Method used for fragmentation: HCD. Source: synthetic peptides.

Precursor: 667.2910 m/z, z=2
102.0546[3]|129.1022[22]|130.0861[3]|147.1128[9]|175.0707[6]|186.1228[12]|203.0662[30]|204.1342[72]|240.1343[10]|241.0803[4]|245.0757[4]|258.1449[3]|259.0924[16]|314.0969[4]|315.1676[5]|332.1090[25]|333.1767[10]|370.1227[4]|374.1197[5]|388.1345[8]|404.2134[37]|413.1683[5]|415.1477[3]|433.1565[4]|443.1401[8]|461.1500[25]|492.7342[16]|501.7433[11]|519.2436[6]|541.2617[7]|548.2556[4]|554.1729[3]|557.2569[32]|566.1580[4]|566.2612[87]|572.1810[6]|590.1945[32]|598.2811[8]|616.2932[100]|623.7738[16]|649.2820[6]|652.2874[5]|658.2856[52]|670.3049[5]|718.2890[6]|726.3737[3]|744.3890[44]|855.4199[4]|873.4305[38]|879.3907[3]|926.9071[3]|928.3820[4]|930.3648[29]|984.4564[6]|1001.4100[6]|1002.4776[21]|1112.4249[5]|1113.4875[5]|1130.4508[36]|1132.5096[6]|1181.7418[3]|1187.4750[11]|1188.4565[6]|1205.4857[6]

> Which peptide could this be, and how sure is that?
SDEEEKPDAEGK [99%]

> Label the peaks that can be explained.
m/z 102.0546: imm E
m/z 129.1022: y1-H2O
m/z 130.0861: y1-NH3
m/z 147.1128: y1
m/z 175.0707: a2
m/z 186.1228: y2-H2O
m/z 203.0662: b2
m/z 204.1342: y2
m/z 240.1343: int EK-H2O
m/z 241.0803: int EE-H2O
m/z 245.0757: int DE
m/z 258.1449: int EK
m/z 259.0924: int EE
m/z 314.0969: b3-H2O
m/z 315.1676: y3-H2O
m/z 332.1090: b3
m/z 333.1767: y3
m/z 370.1227: int EEE-H2O
m/z 374.1197: int DEE
m/z 388.1345: int EEE
m/z 404.2134: y4
m/z 413.1683: int PDAE
m/z 433.1565: a4
m/z 443.1401: b4-H2O
m/z 461.1500: b4
m/z 492.7342: y9-H2O^2+
m/z 501.7433: y9^2+
m/z 519.2436: y5
m/z 557.2569: y10-H2O^2+
m/z 566.2612: y10^2+
m/z 572.1810: b5-H2O
m/z 590.1945: b5
m/z 598.2811: y6-H2O
m/z 616.2932: y6
m/z 623.7738: y11^2+
m/z 658.2856: prec-H2O^2+
m/z 718.2890: b6
m/z 726.3737: y7-H2O
m/z 744.3890: y7
m/z 855.4199: y8-H2O
m/z 873.4305: y8
m/z 930.3648: b8
m/z 984.4564: y9-H2O
m/z 1001.4100: b9
m/z 1002.4776: y9
m/z 1130.4508: b10
m/z 1187.4750: b11

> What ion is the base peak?
That peak, m/z 616.2932, is y6: the last 6 residues (PDAEGK), charge 1+.

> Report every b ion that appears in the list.
b2, b3, b4, b5, b6, b8, b9, b10 and b11.

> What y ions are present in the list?
y1, y2, y3, y4, y5, y6, y7, y8, y9, y10 and y11.